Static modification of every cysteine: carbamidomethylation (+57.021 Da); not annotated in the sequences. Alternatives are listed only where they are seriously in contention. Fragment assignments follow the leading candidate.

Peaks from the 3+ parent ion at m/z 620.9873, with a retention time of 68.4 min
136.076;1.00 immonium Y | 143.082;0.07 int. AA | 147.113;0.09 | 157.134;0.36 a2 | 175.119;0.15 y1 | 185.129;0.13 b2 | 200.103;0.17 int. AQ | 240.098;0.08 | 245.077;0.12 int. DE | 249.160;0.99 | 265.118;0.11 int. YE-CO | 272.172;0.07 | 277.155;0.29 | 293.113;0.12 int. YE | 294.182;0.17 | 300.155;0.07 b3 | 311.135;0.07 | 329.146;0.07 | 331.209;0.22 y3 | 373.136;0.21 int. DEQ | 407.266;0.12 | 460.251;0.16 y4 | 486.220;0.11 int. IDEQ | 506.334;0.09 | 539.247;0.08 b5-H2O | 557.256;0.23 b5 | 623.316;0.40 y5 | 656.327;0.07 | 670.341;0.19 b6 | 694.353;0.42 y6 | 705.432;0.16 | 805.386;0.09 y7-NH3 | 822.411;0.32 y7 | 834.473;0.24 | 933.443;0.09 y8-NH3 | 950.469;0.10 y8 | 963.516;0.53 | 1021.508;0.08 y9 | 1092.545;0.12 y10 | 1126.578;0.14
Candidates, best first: {"AIDEQIVAAQQAYEGVR": "99%"}
Modified residues: none | Calculated mass: 1859.9377 Da | Explained intensity: 62% | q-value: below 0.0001 | Protein match: Type I secretion outer membrane protein, TolC family (Pden_2727, A1B5L7) | Organism: Paracoccus denitrificans | Neutral mass: 1859.940 Da

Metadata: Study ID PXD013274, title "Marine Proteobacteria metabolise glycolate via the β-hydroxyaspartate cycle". Derived from Paracoccus denitrificans PD1222. Sample conditions: strain: PD1222; material: cells; time: mid-exponential phase; extract: SDS lysate, tryptic peptides (SP3). Enzyme: trypsin. Acquisition was done on Q Exactive.